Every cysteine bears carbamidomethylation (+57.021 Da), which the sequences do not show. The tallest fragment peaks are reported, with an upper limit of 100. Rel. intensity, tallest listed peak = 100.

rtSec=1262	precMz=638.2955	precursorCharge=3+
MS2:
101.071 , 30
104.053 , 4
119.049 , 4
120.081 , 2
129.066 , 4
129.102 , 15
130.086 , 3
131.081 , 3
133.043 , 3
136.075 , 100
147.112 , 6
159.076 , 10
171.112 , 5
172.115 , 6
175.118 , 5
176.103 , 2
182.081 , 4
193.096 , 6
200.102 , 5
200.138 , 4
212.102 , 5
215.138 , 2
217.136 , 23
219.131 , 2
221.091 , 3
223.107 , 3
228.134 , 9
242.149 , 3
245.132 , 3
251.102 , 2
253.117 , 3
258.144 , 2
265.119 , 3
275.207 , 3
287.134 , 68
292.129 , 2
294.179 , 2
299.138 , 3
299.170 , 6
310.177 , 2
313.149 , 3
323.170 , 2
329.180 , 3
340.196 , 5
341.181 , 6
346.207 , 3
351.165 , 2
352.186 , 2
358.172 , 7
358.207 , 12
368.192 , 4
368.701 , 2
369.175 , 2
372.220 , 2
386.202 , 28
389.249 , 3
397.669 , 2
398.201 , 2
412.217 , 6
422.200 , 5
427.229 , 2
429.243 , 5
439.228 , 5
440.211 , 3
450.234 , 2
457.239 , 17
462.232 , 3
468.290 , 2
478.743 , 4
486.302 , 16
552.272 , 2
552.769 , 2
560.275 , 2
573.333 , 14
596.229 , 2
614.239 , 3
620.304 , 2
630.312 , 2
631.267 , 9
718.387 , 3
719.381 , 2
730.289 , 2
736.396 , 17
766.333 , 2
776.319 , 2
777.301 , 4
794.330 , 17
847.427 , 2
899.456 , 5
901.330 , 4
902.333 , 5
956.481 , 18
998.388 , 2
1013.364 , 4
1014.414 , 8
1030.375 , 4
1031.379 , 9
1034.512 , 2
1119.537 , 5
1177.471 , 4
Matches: {"KEDNSGYYGYYSPNKK": 0.99}
Modifications: none
Formula: C86H121N21O29
Error: +0.4 ppm
Matched intensity: 41%
Backbone bonds with an ion: 11 of 15
Residues the ladder does not order: K1-E2, D3-G6
Peak assignments: 147.11 [y1+], 275.21 [y2+], 389.25 [y3+], 486.30 [y4+], 573.33 [y5+], 736.40 [y6+], 368.70 [y6++], 899.46 [y7+], 450.23 [y7++], 956.48 [y8+], 478.74 [y8++], 1119.54 [y9+], 560.28 [y9++], 258.14 [b2+], 631.27 [b6+], 794.33 [b7+], 397.67 [b7++], 1014.41 [b9+], 1177.47 [b10+], 129.10 [y1-H2O+], 130.09 [y1-NH3+], 372.22 [y3-NH3+], 468.29 [y4-H2O+], 718.39 [y6-H2O+], 614.24 [b6-NH3+], 776.32 [b7-H2O+], 777.30 [b7-NH3+], 766.33 [a7+], 340.20 [int. PNK], 427.23 [int. SPNK], 136.08 [imm. Y]

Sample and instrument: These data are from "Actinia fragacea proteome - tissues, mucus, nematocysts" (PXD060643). The sample material stems from Actinia fragacea. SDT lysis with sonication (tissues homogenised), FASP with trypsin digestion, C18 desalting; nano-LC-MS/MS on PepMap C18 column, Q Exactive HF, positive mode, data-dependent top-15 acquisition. Experimental condition: material: nematocysts; extract: SDT buffer protein extract, trypsin digest. The enzyme used for digestion was trypsin. Data acquired on Q Exactive HF.